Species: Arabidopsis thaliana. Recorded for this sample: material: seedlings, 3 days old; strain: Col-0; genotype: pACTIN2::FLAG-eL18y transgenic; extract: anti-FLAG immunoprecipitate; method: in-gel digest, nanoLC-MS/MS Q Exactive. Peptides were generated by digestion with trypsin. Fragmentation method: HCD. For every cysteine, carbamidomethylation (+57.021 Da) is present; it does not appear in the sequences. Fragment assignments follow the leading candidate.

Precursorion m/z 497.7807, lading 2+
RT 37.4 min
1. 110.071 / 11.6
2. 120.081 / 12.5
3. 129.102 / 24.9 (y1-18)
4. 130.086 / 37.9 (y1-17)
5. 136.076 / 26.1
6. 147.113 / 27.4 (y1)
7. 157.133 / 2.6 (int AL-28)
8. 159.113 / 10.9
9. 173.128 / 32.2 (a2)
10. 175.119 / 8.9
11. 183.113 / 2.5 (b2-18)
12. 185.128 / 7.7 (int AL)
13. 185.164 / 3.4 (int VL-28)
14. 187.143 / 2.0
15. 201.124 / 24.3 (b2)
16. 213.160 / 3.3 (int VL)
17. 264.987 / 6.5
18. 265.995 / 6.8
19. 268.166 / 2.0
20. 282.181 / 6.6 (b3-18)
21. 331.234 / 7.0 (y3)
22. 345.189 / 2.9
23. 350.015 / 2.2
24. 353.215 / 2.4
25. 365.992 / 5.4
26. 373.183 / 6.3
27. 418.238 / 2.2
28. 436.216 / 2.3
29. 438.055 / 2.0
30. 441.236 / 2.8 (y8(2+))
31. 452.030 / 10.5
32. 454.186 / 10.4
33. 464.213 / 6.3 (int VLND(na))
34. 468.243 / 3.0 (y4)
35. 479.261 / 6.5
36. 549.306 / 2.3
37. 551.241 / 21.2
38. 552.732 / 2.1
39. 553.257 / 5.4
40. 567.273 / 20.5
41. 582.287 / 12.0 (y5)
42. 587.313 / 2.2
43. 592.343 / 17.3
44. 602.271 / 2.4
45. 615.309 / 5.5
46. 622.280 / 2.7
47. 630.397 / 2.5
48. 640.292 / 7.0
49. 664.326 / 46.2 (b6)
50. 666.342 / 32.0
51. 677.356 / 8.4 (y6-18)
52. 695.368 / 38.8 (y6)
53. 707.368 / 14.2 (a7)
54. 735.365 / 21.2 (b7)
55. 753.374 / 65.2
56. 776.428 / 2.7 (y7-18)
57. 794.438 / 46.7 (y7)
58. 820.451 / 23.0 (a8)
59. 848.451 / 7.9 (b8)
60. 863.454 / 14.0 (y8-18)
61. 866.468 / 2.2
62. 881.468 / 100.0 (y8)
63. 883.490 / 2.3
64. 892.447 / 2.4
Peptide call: ISVLNDALK with a sodium ion in place of a proton (+21.982 Da) (unlocalised) (prob. 90%)